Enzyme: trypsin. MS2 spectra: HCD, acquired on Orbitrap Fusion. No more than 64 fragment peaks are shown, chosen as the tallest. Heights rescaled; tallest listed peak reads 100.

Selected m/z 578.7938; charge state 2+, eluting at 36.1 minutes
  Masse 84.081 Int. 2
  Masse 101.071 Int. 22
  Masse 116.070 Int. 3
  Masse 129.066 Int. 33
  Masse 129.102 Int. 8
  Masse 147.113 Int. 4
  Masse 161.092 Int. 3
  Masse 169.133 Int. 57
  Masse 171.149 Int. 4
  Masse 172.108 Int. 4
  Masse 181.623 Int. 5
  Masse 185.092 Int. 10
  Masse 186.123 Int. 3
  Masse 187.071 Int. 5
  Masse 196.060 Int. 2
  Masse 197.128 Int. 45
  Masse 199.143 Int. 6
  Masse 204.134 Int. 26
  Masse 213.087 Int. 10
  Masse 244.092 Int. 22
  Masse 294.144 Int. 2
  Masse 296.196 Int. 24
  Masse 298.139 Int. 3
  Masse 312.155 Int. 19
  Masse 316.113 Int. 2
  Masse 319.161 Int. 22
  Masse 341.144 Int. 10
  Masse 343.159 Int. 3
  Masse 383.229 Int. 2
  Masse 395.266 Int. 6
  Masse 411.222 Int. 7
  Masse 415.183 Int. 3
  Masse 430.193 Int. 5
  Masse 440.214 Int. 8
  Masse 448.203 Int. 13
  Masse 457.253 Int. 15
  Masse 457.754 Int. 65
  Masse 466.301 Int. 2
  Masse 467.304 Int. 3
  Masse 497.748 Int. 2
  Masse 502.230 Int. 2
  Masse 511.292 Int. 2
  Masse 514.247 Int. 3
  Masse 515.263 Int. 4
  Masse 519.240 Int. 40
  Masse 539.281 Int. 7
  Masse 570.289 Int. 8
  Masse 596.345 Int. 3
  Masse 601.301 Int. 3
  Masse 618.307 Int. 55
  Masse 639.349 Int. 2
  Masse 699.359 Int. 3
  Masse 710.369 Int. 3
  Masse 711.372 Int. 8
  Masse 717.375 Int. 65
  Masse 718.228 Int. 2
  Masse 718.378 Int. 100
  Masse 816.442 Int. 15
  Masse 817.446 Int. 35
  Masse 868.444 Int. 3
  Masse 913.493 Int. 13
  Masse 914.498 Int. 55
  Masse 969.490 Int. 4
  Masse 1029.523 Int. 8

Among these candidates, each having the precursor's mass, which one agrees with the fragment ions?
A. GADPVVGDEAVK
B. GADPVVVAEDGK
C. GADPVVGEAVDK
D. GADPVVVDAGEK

Option B: GADPVVVAEDGK. In terms of matched b and y ions, the counts are 11 for A, 15 for B, 11 for C and 12 for D.

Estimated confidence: firm, 99%
Fragment assignments:
y1 +K: 147.11
y2 +G: 204.13
y3 +D: 319.16
y4 +E: 448.20
y5 +A: 519.24
y6 +V: 618.31
y7 +V: 717.38
y8 +V: 816.44
y9 +P: 913.49
y9^2: 457.25
b2 +GA: 129.07
b3 +D: 244.09
b4 +P: 341.14
b5 +V: 440.21
b6 +V: 539.28
y1-18: 129.10
y2-18: 186.12
y4-18: 430.19
y7-18: 699.36
a2: 101.07
int PV-28: 169.13
int VV-28: 171.15
int DP-28: 185.09
int AD: 187.07
int PV: 197.13
int VV: 199.14
int DP: 213.09
int PVV: 296.20
int DPV: 312.16
int AED: 316.11
int PVVV: 395.27
int DPVV: 411.22
int VAED: 415.18
int PVVVA: 466.30
imm. K-17: 84.08